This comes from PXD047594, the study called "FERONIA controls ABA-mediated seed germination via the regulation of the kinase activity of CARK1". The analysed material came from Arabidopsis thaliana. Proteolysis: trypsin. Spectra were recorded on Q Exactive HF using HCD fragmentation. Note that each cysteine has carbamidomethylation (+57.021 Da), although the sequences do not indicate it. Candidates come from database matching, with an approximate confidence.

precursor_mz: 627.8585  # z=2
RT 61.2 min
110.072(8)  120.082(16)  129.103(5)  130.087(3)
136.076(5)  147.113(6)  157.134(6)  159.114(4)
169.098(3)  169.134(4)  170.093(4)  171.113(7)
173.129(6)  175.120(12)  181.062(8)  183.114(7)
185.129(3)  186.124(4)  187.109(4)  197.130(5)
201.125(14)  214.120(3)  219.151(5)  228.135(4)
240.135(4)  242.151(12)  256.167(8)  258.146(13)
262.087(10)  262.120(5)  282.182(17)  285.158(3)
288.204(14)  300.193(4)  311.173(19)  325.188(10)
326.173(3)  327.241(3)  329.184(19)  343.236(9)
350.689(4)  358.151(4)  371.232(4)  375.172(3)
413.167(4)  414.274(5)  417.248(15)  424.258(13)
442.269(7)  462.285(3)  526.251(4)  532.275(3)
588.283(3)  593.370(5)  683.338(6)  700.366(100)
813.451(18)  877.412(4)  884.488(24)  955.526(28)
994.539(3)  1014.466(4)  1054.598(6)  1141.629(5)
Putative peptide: ISVAAIPADELR
ID confidence: 99%
Lower-ranked matches: n/a
Theoretical neutral mass: 1253.6980 Da
Explained intensity: 72%
Bonds covered: 10 of 11
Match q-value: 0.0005
Observed mass: 1253.702 Da
Specificity: one end was not made by the enzyme
Fragment assignments: y6 700.366, y9 955.526, y8 884.488, internal SVAA 329.184, y7 813.451, b3-H2O 282.182, y3 417.248, y2 288.204, b2 201.125, internal SVA 258.146, b5-H2O 424.258, internal VAA 242.151, y1 175.120, a4 343.236, internal AAI 256.167, internal VA 171.113, b2-H2O 183.114, b5 442.269, y6-NH3 683.338, y10 1054.598, internal AI-CO 157.134, a2 173.129, a5 414.274, y11 1141.629, internal PADE 413.167, internal SVA-H2O 240.135, b4 371.232, b3 300.193, internal SV 187.109, internal SV-CO 159.114, y6++ 350.689, internal PADEL 526.251, internal AI 185.129, y4 532.275, internal PA 169.098